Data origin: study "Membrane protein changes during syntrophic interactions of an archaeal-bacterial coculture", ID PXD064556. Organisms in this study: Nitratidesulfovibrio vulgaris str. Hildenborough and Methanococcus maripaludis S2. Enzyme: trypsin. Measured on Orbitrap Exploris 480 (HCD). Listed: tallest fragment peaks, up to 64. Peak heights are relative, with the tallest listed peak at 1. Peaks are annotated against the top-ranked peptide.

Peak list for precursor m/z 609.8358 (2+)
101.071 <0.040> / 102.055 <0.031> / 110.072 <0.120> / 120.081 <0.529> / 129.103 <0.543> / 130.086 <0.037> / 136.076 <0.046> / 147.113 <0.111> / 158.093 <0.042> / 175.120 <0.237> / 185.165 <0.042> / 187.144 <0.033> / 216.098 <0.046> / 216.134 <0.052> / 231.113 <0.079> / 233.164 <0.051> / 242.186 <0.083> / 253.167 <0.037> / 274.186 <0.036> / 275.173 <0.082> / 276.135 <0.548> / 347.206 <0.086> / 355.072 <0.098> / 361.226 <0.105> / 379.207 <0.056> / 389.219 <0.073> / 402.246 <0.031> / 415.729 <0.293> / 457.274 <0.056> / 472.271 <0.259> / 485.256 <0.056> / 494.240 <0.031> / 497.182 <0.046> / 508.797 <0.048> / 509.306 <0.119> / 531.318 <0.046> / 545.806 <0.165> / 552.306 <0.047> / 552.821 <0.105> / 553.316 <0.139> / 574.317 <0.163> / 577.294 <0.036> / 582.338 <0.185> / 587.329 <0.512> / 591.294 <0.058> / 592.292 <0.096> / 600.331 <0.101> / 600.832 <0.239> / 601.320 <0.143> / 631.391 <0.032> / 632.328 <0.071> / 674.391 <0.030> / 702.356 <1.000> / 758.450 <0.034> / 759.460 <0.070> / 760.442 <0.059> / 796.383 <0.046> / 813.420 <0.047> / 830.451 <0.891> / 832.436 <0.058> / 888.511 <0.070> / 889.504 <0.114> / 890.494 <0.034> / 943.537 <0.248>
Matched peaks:
175.120  y1 +R
274.186  y2 +V
402.246  y3 +Q
587.329  y5 +GQ
702.356  y6 +D
830.451  y7 +K
415.729  y7++
943.537  y8 +L
472.271  y8++
545.806  y9++ +F
574.317  y10++ +G
276.135  b3 +AGF
389.219  b4 +L
158.093  y1-NH3
813.420  y7-NH3
101.071  a2
361.226  a4
600.832  precursor-H2O++
601.320  precursor-NH3++
242.186  internal LK
120.081  imm. F
Top hit: AGFLKDGQQVR (0.99)
PTMs: none
Formula: C53H87N17O16
Matched intensity: 63%
Backbone bonds with an ion: 9 of 10
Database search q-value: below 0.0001
Taxon: Nitratidesulfovibrio vulgaris
Observed mass: 1217.657 Da
Order taken from the database: G7-Q8